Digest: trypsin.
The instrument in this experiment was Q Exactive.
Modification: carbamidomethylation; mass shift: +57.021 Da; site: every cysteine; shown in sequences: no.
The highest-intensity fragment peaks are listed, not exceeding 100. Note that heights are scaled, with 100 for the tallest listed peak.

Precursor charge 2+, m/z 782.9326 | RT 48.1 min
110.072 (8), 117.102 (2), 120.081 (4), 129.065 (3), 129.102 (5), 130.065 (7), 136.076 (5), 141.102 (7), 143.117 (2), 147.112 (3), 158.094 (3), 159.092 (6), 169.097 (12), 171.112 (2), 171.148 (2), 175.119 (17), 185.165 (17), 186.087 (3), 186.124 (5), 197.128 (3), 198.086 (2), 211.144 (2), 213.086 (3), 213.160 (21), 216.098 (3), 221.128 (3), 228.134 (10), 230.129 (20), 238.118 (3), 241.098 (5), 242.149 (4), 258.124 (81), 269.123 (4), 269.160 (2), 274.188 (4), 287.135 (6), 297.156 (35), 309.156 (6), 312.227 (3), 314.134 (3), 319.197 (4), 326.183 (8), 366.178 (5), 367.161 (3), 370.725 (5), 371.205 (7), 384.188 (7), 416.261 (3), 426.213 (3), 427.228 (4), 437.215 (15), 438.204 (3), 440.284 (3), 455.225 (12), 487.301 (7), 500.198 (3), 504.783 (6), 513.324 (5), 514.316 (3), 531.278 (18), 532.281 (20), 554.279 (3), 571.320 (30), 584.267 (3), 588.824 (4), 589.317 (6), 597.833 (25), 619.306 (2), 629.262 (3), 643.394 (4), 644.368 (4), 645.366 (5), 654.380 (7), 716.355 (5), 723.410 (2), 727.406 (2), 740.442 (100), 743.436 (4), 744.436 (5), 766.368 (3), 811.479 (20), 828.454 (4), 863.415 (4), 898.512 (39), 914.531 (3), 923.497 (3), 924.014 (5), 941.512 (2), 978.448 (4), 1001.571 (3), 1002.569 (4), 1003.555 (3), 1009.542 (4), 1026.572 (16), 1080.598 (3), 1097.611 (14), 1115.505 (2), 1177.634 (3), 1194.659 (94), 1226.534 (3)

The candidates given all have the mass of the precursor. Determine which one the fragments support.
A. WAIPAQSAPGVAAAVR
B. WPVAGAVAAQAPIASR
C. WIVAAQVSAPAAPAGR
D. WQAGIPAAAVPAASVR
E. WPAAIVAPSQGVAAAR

It's A: WAIPAQSAPGVAAAVR. Per candidate, the matched b and y ions number 16 for A, 1 for B, 1 for C, 2 for D and 5 for E.

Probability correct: 99%
Fragment assignments:
- 740.442: y8
- 1194.659: y13
- 258.124: b2
- 898.512: y10
- 297.156: internal PAQ
- 597.833: y13 2+
- 230.129: a2
- 811.479: y9
- 175.119: y1
- 1026.572: y11
- 1097.611: y12
- 169.097: internal PA
- 455.225: internal PAQSA
- 228.134: internal GVA
- 384.188: internal PAQS
- 371.205: b3
- 141.102: internal PA-CO
- 654.380: y14 2+
- 487.301: y5
- 504.783: y11-H2O 2+
- 159.092: imm. W
- 589.317: y13-NH3 2+
- 287.135: internal AQS
- 645.366: y14-H2O 2+
- 370.725: y8 2+
- 588.824: y13-H2O 2+
- 274.188: y2
- 1009.542: y11-NH3
- 269.123: internal AQS-H2O
- 643.394: y7
- 242.149: internal VAA
- 158.094: y1-NH3
- 1177.634: y13-NH3
- 216.098: internal QS
- 416.261: y4
- 143.117: internal VA-CO
- 723.410: y8-NH3
- 171.112: internal VA
- 198.086: internal QS-H2O
- 211.144: internal IP
Apparently also in the isolation window: QCSSCGLLYYHDFPGVCAGR [z=3] - y7 716.355, y8 863.415, y9 978.448, y10 1115.505